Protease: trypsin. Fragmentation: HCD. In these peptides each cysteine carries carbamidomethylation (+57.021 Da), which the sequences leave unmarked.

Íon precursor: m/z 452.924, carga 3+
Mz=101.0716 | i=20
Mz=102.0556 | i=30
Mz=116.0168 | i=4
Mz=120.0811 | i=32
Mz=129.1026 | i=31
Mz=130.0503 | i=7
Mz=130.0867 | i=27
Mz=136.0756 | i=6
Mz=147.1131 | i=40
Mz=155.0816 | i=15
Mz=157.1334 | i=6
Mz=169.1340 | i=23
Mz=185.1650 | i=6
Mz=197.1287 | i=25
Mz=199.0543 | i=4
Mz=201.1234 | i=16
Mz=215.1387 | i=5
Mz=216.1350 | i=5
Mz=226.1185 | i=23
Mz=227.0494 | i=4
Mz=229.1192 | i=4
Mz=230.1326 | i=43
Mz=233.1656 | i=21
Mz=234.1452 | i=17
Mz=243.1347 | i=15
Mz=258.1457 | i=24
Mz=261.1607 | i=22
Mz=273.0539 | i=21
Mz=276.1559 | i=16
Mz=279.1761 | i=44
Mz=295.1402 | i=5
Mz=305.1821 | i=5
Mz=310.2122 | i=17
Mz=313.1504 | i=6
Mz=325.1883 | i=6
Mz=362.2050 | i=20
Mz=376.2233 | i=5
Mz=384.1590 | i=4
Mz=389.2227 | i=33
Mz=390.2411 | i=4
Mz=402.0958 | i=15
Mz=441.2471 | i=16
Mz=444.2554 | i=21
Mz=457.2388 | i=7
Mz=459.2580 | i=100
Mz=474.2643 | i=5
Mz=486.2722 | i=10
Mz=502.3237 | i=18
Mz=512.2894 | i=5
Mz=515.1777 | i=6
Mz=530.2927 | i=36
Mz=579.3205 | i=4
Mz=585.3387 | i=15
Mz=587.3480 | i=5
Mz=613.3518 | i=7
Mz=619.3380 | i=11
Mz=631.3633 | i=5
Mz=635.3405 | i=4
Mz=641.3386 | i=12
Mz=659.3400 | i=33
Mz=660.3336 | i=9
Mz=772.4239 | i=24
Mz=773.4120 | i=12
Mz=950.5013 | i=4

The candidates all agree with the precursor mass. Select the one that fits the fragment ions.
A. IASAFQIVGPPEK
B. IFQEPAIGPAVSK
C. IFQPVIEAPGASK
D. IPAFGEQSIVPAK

The answer is IFQPVIEAPGASK, option C.

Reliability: 0.99
Fragment ions: 147.1131 y1; 234.1452 y2; 305.1821 y3; 362.2050 y4; 459.2580 y5; 230.1326 y5^2+; 530.2927 y6; 659.3400 y7; 772.4239 y8; 261.1607 b2; 389.2227 b3; 486.2722 b4; 585.3387 b5; 129.1026 y1-18; 130.0867 y1-17; 216.1350 y2-18; 441.2471 y5-18; 512.2894 y6-18; 233.1656 a2; 155.0816 PG internal; 169.1340 PV-28 internal; 197.1287 PV internal; 215.1387 IE-28 internal; 226.1185 QP internal; 243.1347 IE internal; 310.2122 PVI internal; 313.1504 PGAS internal; 325.1883 QPV internal; 101.0716 Q immonium; 102.0556 E immonium; 120.0811 F immonium